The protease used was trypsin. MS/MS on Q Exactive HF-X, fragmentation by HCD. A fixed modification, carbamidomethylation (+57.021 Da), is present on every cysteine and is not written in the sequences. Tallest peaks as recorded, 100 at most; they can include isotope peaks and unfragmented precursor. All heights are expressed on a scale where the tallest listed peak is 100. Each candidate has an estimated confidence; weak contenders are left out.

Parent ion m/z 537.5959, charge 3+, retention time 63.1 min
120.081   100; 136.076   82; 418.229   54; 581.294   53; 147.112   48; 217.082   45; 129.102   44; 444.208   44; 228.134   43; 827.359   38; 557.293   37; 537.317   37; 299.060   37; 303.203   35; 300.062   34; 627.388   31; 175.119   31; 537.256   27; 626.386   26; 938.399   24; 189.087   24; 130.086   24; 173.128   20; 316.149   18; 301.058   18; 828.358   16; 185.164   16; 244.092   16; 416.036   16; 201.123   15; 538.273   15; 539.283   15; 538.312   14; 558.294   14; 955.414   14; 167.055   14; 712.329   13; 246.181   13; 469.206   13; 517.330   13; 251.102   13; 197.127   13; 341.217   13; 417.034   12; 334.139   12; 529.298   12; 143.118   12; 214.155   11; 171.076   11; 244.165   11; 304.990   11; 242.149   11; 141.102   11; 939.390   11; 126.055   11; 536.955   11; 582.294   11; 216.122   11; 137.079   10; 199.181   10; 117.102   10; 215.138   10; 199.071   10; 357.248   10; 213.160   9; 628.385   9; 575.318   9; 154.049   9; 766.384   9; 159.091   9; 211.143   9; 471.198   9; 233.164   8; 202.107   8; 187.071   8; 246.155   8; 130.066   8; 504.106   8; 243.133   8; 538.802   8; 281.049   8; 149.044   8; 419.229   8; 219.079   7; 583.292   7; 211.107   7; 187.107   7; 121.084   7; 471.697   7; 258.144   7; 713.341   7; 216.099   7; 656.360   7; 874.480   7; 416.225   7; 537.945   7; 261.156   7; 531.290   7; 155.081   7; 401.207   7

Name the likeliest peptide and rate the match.
1. SEVQLVQDMYN(deam)GVK (confidence 99%)

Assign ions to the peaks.
y1 147.112, y2 246.181, y3 303.203, y4 418.229, y5 581.294, y6 712.329, y7 827.359, y8 955.414, b2 217.082, b3 316.149, b4 444.208, b5 557.293, b6 656.360, y1-H2O 129.102, y1-NH3 130.086, y4-NH3 401.207, y8-NH3 938.399, y8-H2O++ 469.206, b2-H2O 199.071, b5-H2O 539.283, a2 189.087, a5 529.298, internal-VQL 341.217, imm. Y 136.076, imm. Y isotope 137.079, y4 isotope 419.229, b5 isotope 558.294, y5 isotope 582.294, y5 2nd isotope 583.292, y7 isotope 828.358